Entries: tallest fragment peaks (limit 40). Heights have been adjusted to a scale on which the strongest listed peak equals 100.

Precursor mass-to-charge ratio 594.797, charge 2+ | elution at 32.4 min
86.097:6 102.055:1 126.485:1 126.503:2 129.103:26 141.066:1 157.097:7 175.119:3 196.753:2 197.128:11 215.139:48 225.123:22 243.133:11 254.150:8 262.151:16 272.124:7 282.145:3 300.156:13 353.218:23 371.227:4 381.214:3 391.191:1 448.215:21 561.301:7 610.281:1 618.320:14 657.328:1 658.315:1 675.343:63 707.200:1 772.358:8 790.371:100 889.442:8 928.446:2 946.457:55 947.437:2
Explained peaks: 86.097 -> imm. L/I; 102.055 -> a1; 129.103 -> int(GV-CO); 157.097 -> int(GV); 175.119 -> y1; 215.139 -> a2; 225.123 -> b2-H2O; 243.133 -> b2; 262.151 -> y2; 272.124 -> int(GVD); 282.145 -> b3-H2O; 300.156 -> b3; 381.214 -> b4-H2O; 391.191 -> y3; 448.215 -> y4; 561.301 -> y5; 610.281 -> b7-H2O; 618.320 -> y6; 657.328 -> y7-H2O; 658.315 -> y7-NH3; 675.343 -> y7; 772.358 -> y8-H2O; 790.371 -> y8; 889.442 -> y9; 928.446 -> y10-H2O; 946.457 -> y10
Best hit: ELGVDGGLGESR, very high
Theoretical neutral mass: 1187.5782 Da
Matched intensity: 89%
Backbone bonds with an ion: 10 of 11
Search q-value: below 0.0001
Protein: Uncharacterized protein (SMACR_06038, A0A8S8ZFW5)
Position in protein: 298-309
Species: Sordaria macrospora

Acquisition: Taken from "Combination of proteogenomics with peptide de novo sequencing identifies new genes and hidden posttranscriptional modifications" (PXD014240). The biological source of the sample is Sordaria macrospora. Recorded for this sample: strain: R19027 (wild type); genotype: wild type; genome: PRJNA391581; material: mycelium; time: 7 days; medium: BMM liquid medium; method: trypsin digestion, pH 8. Enzymatic digestion was performed using trypsin.